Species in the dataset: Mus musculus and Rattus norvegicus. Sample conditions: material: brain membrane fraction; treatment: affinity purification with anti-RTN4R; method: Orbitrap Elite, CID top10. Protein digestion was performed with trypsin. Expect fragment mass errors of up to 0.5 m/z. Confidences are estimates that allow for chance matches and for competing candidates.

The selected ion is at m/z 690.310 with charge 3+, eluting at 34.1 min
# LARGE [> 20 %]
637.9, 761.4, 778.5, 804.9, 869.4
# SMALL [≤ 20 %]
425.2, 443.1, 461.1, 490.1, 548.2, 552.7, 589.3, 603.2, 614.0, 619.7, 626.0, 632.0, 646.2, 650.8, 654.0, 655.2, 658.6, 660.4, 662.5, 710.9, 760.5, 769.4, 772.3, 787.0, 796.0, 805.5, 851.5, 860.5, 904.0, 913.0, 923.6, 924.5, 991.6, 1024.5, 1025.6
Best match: (fo)-ESSESTNTTIEDEDTKVR (fairly confident)
Modified residues: formylation on the N-terminus
Molecular formula: C81H133N23O40
Monoisotopic mass: 2067.9080 Da
Bond coverage: 8 of 17
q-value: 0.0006
Measured neutral mass: 2067.908 Da
Residues the ladder does not order: E1-S2, E11-R18
Peak identities: [(991.6, "y8"), (552.7, "y9²⁺"), (654.0, "y11²⁺"), (710.9, "y12²⁺"), (761.4, "y13²⁺"), (804.9, "y14²⁺"), (869.4, "y15²⁺"), (913.0, "y16²⁺"), (461.1, "b4"), (548.2, "b5"), (796.0, "y14-H2O²⁺"), (860.5, "y15-H2O²⁺"), (904.0, "y16-H2O²⁺"), (443.1, "b4-H2O")]